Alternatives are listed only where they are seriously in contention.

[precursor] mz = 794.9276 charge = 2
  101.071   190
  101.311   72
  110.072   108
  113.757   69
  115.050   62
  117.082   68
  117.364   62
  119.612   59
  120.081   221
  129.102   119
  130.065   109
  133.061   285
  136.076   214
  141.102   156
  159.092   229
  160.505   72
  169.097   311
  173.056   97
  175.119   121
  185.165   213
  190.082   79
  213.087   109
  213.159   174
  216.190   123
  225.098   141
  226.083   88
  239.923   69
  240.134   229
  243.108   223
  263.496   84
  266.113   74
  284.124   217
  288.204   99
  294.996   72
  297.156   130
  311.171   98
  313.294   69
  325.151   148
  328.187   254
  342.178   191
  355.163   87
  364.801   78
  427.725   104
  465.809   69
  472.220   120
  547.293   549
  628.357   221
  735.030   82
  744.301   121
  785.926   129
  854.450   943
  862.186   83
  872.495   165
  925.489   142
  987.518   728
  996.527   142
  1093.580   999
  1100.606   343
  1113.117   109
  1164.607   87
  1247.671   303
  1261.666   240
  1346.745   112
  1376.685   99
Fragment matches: 175.119 y1 +R; 288.204 y2 +L; 628.357 y5 +GPW; 854.450 y7 +PE; 427.725 y7++; 925.489 y8 +A; 996.527 y9 +A; 1093.580 y10 +P; 547.293 y10++; 1164.607 y11 +A; 1261.666 y12 +P; 1376.685 y13 +D; 213.159 b2 +LV; 328.187 b3 +D; 185.165 a2; 785.926 p-H2O++; 141.102 internal PA-CO; 169.097 internal PA; 213.087 internal DP; 240.134 internal APA; 284.124 internal DPA; 311.171 internal APAA; 355.163 internal APEG; 159.092 imm. W
Proposed sequence: LVDPAPAAPEGPWLR
Posterior probability: 0.99
Close rivals: none
Molecular formula: C74H113N19O20
Theoretical neutral mass: 1587.8409 Da
Mass error: -0.2 ppm
Share of listed intensity explained: 51%
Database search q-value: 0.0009
Protein match: Long-chain-fatty-acid--AMP ligase FadD26 (fadD26, P9WQ43)
Protein positions: 431-445
Order not shown by the fragments: L1-V2, P9-E10, G11-W13
Probably co-isolated: QNVFLDGNSNLVLR/2 at m/z 794.93, with 243.108 b2; 342.178 b3; 872.495 y8; 987.518 y9; 1100.606 y10; 1247.671 y11; 1346.745 y12

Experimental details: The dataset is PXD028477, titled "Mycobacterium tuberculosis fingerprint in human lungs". The study's record names Homo sapiens and Mycobacterium tuberculosis H37Rv. Sample details: material: exhaled breath condensate; extract: total protein, trypsin digest. enzyme=trypsin. Acquired on Q Exactive HF-X.